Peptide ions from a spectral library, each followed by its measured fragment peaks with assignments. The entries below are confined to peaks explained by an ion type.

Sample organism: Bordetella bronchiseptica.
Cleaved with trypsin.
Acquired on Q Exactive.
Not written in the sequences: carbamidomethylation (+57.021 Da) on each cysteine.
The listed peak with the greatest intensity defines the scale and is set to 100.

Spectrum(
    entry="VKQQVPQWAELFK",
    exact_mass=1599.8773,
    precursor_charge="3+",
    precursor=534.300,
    ms2=[(101.071, 32, "imm. Q"), (120.081, 65, "imm. F"), (129.102, 100, "y1-18"), (130.086, 19, "y1-17"), (147.113, 43, "y1"), (159.091, 64, "imm. W"), (228.169, 18, "b2"), (294.182, 34, "y2"), (314.170, 26, "internal AEL"), (338.214, 12, "b3-18"), (387.163, 14, "internal WAE"), (407.264, 18, "y3"), (484.290, 23, "b4"), (607.346, 36, "y5"), (793.429, 36, "y6"), (1018.530, 21, "y8")]
)
Confidence: 99%

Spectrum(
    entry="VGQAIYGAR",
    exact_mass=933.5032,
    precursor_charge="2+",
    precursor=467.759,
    ms2=[(101.072, 77, "imm. Q"), (112.087, 16, "imm. R-17"), (129.103, 68, "a2"), (136.076, 70, "imm. Y"), (157.097, 23, "b2"), (157.109, 6, "y1-18"), (158.093, 29, "y1-17"), (175.120, 99, "y1"), (229.129, 6, "y2-17"), (246.157, 6, "y2"), (257.125, 19, "internal GQA"), (257.161, 7, "a3"), (285.156, 22, "b3"), (286.152, 25, "y3-17"), (303.178, 100, "y3"), (356.193, 9, "b4"), (449.215, 14, "y4-17"), (579.326, 40, "y5"), (650.362, 58, "y6"), (761.396, 7, "y7-17"), (778.423, 12, "y7"), (818.414, 11, "y8-17"), (835.445, 45, "y8")]
)
Confidence: 99%

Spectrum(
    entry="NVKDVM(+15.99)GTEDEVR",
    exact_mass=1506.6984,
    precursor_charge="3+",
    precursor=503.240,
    ms2=[(102.055, 29, "imm. E"), (104.054, 34, "imm. M"), (112.087, 10, "imm. R-17"), (158.093, 21, "y1-17"), (175.119, 100, "y1"), (186.124, 96, "a2"), (214.119, 21, "b2"), (257.161, 13, "y2-17"), (274.188, 52, "y2"), (325.188, 8, "b3-17"), (343.198, 9, "internal VKD"), (403.228, 27, "y3"), (440.216, 18, "b4-17"), (457.242, 10, "b4"), (490.234, 9, "internal KDVM(+15.99)"), (518.258, 35, "y4"), (528.315, 7, "a5"), (556.309, 21, "b5"), (629.288, 16, "y5-18"), (647.303, 38, "y5"), (703.350, 8, "b6"), (787.353, 13, "y7-18"), (805.371, 48, "y7"), (934.398, 7, "y8-18")]
)
Confidence: 99%